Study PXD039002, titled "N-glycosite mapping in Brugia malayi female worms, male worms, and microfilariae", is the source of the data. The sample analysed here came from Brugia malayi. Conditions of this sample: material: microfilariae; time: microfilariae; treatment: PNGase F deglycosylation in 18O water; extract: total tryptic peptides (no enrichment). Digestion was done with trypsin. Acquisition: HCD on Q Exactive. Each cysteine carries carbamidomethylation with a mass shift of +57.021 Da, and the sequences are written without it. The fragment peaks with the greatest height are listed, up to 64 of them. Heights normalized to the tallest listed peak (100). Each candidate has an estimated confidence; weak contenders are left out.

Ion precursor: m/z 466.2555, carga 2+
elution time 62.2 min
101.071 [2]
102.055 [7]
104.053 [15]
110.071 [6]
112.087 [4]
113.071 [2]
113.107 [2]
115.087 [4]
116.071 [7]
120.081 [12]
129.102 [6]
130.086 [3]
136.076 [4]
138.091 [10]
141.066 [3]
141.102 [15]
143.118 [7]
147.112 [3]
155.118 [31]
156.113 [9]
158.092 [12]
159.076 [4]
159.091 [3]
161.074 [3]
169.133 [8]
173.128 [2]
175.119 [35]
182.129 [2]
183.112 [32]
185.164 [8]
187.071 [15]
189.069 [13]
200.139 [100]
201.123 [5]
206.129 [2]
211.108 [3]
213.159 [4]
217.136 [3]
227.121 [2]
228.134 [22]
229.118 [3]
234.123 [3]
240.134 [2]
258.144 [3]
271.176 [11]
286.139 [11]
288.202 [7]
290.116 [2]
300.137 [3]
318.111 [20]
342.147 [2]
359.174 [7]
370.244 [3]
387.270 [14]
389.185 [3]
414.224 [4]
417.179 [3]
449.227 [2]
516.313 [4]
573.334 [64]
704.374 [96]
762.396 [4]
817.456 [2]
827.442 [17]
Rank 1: NLMGEVLR, firm, 99%
Modified residues: none | Calculated monoisotopic mass: 930.4957 Da | Bonds covered: 7 of 7 | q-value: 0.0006 | Protein: BMA-VHA-14 (bma-vha-14, A0A0K0IZD9) | Measured neutral mass: 930.496 Da | Residues whose order the peaks leave open: none
Labelled peaks: 200.139 (a2+) | 704.374 (y6+) | 573.334 (y5+) | 175.119 (y1+) | 228.134 (b2+) | 318.111 (internal MGE) | 104.053 (imm M) | 187.071 (internal GE) | 387.270 (y3+) | 189.069 (internal MG) | 158.092 (y1-NH3+) | 271.176 (y2-NH3+) | 286.139 (internal GEV) | 185.164 (internal VL-CO) | 102.055 (imm E) | 288.202 (y2+) | 359.174 (b3+) | 201.123 (internal EV-CO) | 516.313 (y4+) | 213.159 (internal VL) | 112.087 (imm R-NH3) | 159.076 (internal GE-CO) | 417.179 (internal MGEV) | 370.244 (y3-NH3+) | 161.074 (internal MG-CO) | 211.108 (b2-NH3+) | 229.118 (internal EV) | 342.147 (b3-NH3+) | 817.456 (y7+)